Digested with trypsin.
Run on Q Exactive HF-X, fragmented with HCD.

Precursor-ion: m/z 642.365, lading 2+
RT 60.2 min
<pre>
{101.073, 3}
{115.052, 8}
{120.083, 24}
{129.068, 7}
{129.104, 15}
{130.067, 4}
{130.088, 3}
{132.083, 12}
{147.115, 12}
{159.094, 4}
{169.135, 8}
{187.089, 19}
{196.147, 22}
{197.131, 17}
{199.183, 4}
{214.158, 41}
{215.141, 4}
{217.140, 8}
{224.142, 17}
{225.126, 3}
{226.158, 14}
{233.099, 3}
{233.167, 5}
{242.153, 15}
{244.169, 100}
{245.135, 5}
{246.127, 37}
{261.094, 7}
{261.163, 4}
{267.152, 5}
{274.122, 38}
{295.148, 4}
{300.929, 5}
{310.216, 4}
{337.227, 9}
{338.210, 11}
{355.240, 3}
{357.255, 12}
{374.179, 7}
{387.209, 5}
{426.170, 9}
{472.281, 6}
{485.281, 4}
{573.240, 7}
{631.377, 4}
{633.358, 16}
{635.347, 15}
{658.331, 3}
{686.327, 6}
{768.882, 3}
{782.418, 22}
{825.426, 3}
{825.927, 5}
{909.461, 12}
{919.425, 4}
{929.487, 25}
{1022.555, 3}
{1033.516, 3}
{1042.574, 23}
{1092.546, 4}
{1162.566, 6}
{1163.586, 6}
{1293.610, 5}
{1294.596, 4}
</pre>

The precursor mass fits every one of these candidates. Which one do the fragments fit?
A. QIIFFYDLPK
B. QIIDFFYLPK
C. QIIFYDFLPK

Candidate A, QIIFFYDLPK. b and y ions matched to peaks: 10 for A, 7 for B and 8 for C.

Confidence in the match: confident
Peak assignments: 147.115 (y(1) +K), 244.169 (y(2) +P), 357.255 (y(3) +L), 472.281 (y(4) +D), 635.347 (y(5) +Y), 782.418 (y(6) +F), 929.487 (y(7) +F), 1042.574 (y(8) +I), 242.153 (b(2) +QI), 355.240 (b(3) +I), 129.104 (y(1)-18), 130.088 (y(1)-17), 226.158 (y(2)-18), 224.142 (b(2)-18), 225.126 (b(2)-17), 337.227 (b(3)-18), 338.210 (b(3)-17), 485.281 (b(4)-17), 909.461 (b(7)-18), 1022.555 (b(8)-18), 101.073 (a(1)), 214.158 (a(2)), 633.358 (p-18(2+)), 233.167 (IF-28 internal), 261.163 (IF internal), 267.152 (FF-28 internal), 295.148 (FF internal), 426.170 (FYD internal), 573.240 (FFYD internal), 120.083 (imm. F)